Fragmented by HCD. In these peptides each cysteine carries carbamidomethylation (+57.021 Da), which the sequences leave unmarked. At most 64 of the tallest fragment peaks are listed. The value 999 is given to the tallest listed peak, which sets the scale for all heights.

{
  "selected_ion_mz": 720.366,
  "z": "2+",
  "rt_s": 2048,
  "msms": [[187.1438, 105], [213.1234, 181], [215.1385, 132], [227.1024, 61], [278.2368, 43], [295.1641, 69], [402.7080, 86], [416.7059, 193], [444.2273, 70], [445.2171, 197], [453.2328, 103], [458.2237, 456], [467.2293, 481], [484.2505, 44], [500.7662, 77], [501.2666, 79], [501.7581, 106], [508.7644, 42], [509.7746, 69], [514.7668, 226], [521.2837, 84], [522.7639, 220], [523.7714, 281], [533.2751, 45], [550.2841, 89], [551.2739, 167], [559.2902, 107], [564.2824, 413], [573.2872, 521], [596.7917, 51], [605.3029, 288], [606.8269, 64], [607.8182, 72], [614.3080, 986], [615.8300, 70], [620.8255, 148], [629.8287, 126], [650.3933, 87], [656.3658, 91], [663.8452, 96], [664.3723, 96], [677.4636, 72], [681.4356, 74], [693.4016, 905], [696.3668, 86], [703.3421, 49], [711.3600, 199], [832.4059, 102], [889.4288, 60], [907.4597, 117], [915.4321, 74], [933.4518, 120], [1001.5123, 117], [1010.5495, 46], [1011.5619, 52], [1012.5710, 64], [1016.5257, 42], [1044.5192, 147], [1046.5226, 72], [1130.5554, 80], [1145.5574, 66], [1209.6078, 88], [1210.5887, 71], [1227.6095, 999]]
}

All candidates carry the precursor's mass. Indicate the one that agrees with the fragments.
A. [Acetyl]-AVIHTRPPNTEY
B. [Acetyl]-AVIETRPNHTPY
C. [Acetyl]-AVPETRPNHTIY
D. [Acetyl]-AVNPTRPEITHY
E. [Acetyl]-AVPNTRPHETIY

[Acetyl]-AVPETRPNHTIY, candidate C. In terms of matched b and y ions, the counts are 5 for A, 5 for B, 15 for C, 9 for D and 13 for E.

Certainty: firm, 99%
What each peak is:
m/z 187.14: internal TI-CO
m/z 213.12: b2
m/z 215.14: internal TI
m/z 227.10: internal PE
m/z 295.16: y2
m/z 484.25: internal PETR
m/z 522.76: b9²⁺
m/z 533.28: y4
m/z 564.28: b10-H2O²⁺
m/z 573.29: b10²⁺
m/z 605.30: y10-H2O²⁺
m/z 614.31: y10²⁺
m/z 620.83: b11-H2O²⁺
m/z 629.83: b11²⁺
m/z 663.85: y11²⁺
m/z 696.37: b6
m/z 711.36: parent-H2O²⁺
m/z 907.46: b8
m/z 1001.51: y8
m/z 1016.53: a9
m/z 1044.52: b9
m/z 1130.56: y9
m/z 1145.56: b10
m/z 1209.61: y10-H2O
m/z 1210.59: y10-NH3
m/z 1227.61: y10